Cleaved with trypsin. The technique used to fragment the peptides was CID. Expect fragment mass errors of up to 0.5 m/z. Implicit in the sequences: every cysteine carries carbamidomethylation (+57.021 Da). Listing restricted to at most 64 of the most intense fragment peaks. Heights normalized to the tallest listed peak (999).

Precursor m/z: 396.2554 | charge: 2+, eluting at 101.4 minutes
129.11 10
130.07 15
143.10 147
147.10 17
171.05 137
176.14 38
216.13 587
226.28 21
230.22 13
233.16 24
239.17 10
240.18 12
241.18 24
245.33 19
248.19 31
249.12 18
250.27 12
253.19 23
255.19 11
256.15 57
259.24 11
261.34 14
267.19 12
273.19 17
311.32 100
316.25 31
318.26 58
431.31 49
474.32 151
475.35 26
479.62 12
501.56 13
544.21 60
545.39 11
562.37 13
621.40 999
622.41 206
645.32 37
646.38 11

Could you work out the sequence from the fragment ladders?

The precursor appears at m/z 396.2554 with charge 2+; its neutral mass is 790.496 Da.

y ions in order from the C-terminus, measured from water plus a proton (19.018):
y2 248.19: +229.17 = tentatively D + N, or K/Q + T, order unknown
y4 474.32: +226.13 = tentatively E + P, or L/I + L/I, order unknown
y5 621.40: +147.08 = F
Spacing between the final y ion and MH+: 170.10 = tentatively A + V, or G + L/I, order unknown

The b series is read from the N-terminus and starts from a proton (1.007):
b2 171.05: +170.04 = tentatively A + V, or G + L/I, order unknown
b3 318.26: +147.21 = F
b4 431.31: +113.05 = L/I
b5 544.21: +112.90 = L/I
b6 645.32: +101.11 = T
Last b ion to MH+ minus water: 128.17 = K/Q

Partial sequence: [170.04 Da]FLLT(K/Q). L stands for leucine or isoleucine, which have the same mass.

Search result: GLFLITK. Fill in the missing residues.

- GL: calculated 170.106, observed 170.04
Its calculated mass is 790.495 Da, and the precursor gives 790.496.

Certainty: 0.99
Ion assignments: 143.10: a2, 171.05: b2, 248.19: y2, 311.32: y5++, 318.26: b3, 431.31: b4, 474.32: y4, 475.35: y4 M+1, 544.21: b5, 545.39: b5 M+1, 621.40: y5, 622.41: y5 M+1, 645.32: b6, 646.38: b6 M+1